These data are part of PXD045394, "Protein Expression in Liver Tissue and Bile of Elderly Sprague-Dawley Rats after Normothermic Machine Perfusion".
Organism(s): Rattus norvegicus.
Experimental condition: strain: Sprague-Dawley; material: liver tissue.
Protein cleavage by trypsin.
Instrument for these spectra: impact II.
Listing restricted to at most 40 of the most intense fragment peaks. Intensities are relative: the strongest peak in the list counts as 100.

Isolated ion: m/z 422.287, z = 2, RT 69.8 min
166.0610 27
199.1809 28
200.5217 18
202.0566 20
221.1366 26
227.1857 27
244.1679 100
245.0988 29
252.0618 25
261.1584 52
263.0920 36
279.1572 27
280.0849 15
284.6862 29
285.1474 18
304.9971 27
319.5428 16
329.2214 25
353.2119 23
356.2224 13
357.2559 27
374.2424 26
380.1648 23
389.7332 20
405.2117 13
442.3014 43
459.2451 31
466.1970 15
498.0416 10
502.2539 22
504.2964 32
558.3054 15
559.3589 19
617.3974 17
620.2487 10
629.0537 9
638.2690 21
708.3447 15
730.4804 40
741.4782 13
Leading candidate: IFLLLPK [0.30]; else IFLILPK [0.30]; else LFILLPK [0.30]
The I/L forms fit the peaks equally well.
Neutral mass: 842.559 Da
Fragment assignments for the leading candidate: 244.1679 is y2, 357.2559 is y3, 730.4804 is y6, 261.1584 is b2, 374.2424 is b3